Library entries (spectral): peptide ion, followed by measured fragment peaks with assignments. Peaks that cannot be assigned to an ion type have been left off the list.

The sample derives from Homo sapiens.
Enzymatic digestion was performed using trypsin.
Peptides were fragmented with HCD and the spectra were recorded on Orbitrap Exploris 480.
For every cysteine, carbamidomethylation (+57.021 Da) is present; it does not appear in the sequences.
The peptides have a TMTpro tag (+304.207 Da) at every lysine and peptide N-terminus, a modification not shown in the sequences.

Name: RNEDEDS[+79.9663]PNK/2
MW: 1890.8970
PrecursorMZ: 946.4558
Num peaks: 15
305.214 100 whole tag
451.320 133 y1+
461.316 56 b1+
662.416 341 y3+
704.401 66 b3+
731.438 96 y4-H3PO4+
819.428 390 b4+
897.467 999 prec-H3PO4++
948.471 79 b5+
975.505 56 y6-H3PO4+
1045.486 63 b6-H2O+
1046.473 38 b6-NH3+
1063.497 430 b6+
1132.519 404 b7-H3PO4+
1343.613 46 b9-H3PO4+
Estimated confidence: almost certain